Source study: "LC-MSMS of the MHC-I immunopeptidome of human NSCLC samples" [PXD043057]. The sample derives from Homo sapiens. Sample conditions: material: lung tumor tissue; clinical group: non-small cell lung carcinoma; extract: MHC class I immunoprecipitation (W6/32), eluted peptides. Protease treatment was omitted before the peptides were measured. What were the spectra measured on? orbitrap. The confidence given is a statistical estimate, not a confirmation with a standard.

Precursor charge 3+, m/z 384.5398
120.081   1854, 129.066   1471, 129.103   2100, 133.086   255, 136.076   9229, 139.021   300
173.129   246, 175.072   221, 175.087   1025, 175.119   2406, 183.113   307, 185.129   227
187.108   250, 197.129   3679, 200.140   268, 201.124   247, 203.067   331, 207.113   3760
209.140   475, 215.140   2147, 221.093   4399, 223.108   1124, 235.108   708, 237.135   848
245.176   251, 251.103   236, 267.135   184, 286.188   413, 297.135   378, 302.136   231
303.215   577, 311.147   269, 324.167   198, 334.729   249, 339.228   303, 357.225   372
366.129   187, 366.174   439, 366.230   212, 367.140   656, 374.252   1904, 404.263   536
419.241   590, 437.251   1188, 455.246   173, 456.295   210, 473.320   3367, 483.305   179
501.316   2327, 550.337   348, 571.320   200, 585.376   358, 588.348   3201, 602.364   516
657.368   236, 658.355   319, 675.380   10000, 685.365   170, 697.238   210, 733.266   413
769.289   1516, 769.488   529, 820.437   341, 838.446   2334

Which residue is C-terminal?
R (arginine).

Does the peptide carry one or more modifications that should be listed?
No modification to report.

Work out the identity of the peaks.
imm. Y (136.08), int(SD-CO) (175.07), y1 (175.12), int(IA) (185.13), int(AK) (200.14), int(SD) (203.07), int(AY-CO) (207.11), a2 (215.14), int(YS-CO) (223.11), int(AY) (235.11), int(YS) (251.10), y2-NH3 (286.19), int(SDV) (302.14), y2 (303.22), y3-NH3 (357.23), int(YSD) (366.13), y3 (374.25), y8^2 (455.25), y4-NH3 (456.30), y4 (473.32), y5-NH3 (571.32), y5 (588.35), y6-H2O (657.37), y6-NH3 (658.36), y6 (675.38), y7-H2O (820.44), y7 (838.45)

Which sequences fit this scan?
EIAYSDVAKR
Conf.: firm, 99%

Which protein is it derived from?
Chloride intracellular channel protein 4 (CLIC4, Q9Y696), residues 241 to 250.

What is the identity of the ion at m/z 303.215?
The peak at m/z 303.215 is the ion y2, which here means the last 2 residues (KR), charge 1+.

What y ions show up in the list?
y1, y2, y3, y4, y5, y6, y7 and y8.